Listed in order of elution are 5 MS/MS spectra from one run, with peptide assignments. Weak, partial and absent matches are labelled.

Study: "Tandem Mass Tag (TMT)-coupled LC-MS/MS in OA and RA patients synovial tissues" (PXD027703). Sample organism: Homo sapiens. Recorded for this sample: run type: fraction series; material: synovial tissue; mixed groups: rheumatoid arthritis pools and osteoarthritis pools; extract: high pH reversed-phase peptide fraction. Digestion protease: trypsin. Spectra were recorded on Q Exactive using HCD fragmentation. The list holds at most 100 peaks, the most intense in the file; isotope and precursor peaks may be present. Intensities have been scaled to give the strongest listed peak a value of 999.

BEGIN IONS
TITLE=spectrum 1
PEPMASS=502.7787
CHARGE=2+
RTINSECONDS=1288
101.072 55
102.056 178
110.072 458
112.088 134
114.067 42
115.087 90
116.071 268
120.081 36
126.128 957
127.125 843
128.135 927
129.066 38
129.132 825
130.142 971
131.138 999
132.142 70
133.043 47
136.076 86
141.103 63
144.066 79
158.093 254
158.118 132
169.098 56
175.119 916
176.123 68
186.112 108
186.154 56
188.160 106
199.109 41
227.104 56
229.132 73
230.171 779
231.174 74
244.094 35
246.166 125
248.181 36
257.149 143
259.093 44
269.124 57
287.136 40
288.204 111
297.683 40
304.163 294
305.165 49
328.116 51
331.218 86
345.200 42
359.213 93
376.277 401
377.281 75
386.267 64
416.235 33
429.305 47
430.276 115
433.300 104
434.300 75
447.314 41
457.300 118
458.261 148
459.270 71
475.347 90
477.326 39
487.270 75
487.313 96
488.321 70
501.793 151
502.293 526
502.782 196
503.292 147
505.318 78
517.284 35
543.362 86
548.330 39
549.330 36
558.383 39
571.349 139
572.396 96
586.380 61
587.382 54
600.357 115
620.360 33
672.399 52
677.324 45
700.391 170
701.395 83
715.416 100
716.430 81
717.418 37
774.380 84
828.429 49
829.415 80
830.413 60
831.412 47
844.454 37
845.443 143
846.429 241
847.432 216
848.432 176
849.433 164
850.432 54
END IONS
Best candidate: no reliable match

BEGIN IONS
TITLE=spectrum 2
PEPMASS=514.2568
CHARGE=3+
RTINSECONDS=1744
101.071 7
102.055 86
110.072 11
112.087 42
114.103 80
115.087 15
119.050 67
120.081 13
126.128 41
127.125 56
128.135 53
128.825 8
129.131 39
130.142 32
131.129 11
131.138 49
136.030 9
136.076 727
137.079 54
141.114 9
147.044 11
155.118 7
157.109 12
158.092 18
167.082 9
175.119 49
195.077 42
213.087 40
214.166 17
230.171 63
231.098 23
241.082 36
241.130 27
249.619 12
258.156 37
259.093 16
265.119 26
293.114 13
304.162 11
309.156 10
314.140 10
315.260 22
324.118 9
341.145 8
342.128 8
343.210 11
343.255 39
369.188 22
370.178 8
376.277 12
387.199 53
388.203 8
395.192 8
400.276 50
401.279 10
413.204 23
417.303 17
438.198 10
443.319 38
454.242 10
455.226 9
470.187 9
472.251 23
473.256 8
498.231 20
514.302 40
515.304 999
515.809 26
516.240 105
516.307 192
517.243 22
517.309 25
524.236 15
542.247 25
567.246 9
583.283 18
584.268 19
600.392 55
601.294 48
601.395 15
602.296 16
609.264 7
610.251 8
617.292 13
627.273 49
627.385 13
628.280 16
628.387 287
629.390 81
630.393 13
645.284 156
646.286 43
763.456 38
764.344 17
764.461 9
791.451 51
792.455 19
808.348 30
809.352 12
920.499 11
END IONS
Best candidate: no confident match

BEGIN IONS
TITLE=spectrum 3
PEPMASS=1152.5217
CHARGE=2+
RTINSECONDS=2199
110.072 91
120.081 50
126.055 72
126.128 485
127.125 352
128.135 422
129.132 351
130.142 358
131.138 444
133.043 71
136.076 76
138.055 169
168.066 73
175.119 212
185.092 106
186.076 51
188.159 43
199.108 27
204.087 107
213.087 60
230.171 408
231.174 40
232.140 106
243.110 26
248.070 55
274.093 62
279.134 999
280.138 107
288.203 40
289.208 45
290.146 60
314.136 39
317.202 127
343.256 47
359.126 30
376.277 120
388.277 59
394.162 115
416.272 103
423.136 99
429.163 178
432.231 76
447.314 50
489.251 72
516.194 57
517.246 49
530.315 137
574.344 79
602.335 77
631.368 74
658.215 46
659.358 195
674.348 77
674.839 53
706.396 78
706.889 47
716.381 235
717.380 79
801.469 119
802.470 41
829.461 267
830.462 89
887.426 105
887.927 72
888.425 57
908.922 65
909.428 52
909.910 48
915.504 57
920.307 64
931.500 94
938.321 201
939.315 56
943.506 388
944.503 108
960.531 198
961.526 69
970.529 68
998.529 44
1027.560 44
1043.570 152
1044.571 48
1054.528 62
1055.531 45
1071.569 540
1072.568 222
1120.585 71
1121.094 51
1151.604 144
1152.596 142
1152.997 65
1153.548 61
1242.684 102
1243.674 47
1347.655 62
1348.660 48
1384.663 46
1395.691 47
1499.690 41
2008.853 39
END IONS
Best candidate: none found

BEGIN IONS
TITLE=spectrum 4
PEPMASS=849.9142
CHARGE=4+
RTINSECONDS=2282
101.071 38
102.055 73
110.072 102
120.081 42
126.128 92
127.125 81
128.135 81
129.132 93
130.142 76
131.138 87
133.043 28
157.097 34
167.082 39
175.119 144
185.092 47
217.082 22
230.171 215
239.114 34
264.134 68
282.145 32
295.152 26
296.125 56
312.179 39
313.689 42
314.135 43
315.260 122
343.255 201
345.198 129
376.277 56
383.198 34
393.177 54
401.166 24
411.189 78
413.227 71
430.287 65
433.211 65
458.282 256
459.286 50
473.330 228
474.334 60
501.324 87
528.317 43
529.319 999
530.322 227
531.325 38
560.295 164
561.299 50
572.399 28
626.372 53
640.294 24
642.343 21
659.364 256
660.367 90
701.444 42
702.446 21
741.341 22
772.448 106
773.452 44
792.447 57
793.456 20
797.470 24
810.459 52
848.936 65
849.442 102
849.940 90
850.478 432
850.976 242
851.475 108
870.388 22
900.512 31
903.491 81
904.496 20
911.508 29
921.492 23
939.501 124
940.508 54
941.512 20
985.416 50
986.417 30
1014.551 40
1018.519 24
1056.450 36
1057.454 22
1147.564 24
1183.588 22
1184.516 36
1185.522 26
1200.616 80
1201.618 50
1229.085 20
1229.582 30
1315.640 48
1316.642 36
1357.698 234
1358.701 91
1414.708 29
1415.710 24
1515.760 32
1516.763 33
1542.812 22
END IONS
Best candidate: no peptide assigned
A peptide near this m/z would explain some peaks: (tmt)-IPIEDGSGEVVLSR/2 at m/z 850.48, with y1+ at 175.119; y9+ at 903.491; b7+ at 941.512; y10+ at 1018.519; y11+ at 1147.564; y13+ at 1357.698

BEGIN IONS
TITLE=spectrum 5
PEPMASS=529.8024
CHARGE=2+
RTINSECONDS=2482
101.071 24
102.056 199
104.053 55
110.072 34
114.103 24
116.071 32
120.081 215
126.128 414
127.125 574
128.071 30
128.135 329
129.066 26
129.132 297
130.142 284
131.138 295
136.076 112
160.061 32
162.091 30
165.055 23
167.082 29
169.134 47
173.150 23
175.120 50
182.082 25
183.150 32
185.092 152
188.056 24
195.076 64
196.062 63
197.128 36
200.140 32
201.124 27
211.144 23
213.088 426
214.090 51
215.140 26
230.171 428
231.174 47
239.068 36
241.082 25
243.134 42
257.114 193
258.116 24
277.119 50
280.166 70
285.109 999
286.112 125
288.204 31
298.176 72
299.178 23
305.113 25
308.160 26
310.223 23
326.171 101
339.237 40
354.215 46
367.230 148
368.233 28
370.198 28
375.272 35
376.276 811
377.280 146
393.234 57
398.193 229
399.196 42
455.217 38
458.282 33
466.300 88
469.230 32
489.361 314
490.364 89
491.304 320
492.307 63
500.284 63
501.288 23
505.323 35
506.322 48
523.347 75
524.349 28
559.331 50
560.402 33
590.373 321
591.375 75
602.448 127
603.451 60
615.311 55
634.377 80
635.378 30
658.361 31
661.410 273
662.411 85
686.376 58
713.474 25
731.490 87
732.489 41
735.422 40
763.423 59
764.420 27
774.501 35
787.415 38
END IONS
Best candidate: unassigned